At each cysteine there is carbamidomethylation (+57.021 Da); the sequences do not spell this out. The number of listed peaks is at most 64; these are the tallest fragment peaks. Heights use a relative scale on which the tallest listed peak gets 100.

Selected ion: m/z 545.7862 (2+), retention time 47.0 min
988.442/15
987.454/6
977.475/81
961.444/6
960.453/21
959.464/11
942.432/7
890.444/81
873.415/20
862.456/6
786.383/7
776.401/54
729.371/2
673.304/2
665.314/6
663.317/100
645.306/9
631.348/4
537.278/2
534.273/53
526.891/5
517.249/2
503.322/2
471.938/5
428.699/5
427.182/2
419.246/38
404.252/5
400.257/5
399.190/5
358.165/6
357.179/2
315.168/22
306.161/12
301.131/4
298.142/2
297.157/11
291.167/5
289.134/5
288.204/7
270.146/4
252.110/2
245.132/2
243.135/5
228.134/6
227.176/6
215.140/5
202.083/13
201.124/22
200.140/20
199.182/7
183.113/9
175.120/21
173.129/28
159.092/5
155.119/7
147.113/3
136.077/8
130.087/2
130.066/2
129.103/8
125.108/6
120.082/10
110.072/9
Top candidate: LSNLEDIMR
ID confidence: confident, 99%
Not ruled out: none close
Modifications: none
Formula: C45H79N13O16S
Monoisotopic mass: 1089.5488 Da
Precursor mass error: +8.2 ppm
Residues the ladder does not order: none
Fragment matches: 663.317 [y5+], 977.475 [y8+], 890.444 [y7+], 776.401 [y6+], 534.273 [y4+], 419.246 [y3+], 173.129 [a2+], 315.168 [b3+], 201.124 [b2+], 960.453 [y8-NH3+], 175.120 [y1+], 200.140 [NL-CO internal], 873.415 [y7-NH3+], 202.083 [SN internal], 306.161 [y2+], 297.157 [b3-H2O+], 959.464 [y8-H2O+], 183.113 [b2-H2O+], 645.306 [y5-H2O+], 228.134 [NL internal], 358.165 [LED internal], 289.134 [y2-NH3+], 243.135 [LE internal], 215.140 [LE-CO internal], 298.142 [b3-NH3+], 517.249 [y4-NH3+], 357.179 [NLE internal], 245.132 [IM internal]

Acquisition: Sample species: Homo sapiens. Fragmentation was done with HCD.